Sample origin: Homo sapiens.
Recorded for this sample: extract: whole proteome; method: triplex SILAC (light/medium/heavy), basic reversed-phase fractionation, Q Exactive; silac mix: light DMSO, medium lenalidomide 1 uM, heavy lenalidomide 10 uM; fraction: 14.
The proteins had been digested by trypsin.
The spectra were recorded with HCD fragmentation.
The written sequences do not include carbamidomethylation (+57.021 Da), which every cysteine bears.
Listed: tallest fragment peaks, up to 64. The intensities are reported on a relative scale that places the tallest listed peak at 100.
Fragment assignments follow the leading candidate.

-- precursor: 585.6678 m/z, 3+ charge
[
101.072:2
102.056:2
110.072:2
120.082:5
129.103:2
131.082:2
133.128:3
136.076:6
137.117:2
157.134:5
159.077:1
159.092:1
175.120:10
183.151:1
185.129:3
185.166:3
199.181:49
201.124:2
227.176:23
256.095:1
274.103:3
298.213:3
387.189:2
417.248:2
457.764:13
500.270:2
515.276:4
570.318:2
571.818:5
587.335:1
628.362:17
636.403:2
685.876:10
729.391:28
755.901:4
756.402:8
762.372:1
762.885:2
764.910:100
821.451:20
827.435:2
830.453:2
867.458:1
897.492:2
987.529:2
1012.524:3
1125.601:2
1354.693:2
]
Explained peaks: y1 +R = 175.120 | y3 +IE = 417.248 | y7^2 = 457.764 | y8^2 +D = 515.276 | y9^2 +L = 571.818 | y10^2 +L = 628.362 | y11^2 +D = 685.876 | y12^2 +S = 729.391 | y13^2 +A = 764.910 | y14^2 +L = 821.451 | b2 +LL = 227.176 | b3 +A = 298.213 | b5 +SD = 500.270 | y7-NH3 = 897.492 | y8-NH3 = 1012.524 | y9-NH3 = 1125.601 | y13-H2O^2 = 755.901 | y13-NH3^2 = 756.402 | a2 = 199.181 | internal-AS-CO = 131.082 | internal-LA-CO = 157.134 | internal-AS = 159.077 | internal-LA = 185.129 | internal-ASD-H2O = 256.095 | internal-ASD = 274.103 | internal-LASD = 387.189 | imm. E = 102.056
Top candidate: LLASDLLDNNRIIER
Est. probability: 0.99
Share of listed intensity explained: 87%
Protein match: Inhibitor of nuclear factor kappa-B kinase subunit epsilon (IKBKE, Q14164)
Protein positions: 692-706
Taxon: Homo sapiens
Order not fixed by the main ion series: N9-I12, I13-E14